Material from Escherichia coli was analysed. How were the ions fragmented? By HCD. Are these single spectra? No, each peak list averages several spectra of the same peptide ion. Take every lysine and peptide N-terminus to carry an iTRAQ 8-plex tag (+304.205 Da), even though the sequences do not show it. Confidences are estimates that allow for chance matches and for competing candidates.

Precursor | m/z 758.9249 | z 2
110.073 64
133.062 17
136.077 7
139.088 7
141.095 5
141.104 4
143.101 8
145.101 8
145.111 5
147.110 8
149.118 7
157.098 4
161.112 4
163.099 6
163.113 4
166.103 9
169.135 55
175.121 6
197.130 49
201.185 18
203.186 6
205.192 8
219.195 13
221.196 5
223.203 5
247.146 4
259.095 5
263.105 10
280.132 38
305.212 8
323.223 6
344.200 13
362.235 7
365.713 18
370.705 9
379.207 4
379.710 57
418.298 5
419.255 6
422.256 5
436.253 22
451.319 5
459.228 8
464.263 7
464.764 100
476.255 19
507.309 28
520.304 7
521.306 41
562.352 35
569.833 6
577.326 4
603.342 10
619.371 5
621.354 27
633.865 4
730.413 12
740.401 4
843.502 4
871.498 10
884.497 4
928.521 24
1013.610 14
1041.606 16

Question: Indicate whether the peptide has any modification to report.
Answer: No.

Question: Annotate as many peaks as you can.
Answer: y(1) 133.062; y(2) 280.132; y(3) 379.207; y(4) 476.255; b(1) 362.235; b(2) 419.255; b(3) 520.304; b(4) 621.354; b(6) 871.498; b(6)++ 436.253; b(7) 928.521; b(7)++ 464.764; b(8) 1041.606; b(8)++ 521.306; b(9)++ 569.833; b(10)++ 619.371; y(2)-NH3 263.105; y(4)-NH3 459.228; b(4)-H2O 603.342; b(5)-H2O 740.401; a(6) 843.502; a(8) 1013.610; internal PV-CO 169.135; internal PV 197.130; internal VF 247.146; internal PVF 344.200; imm(H) 110.073; tag ion 305.212

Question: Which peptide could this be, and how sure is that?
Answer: GGTTHLGLPVFN
Certainty: 99%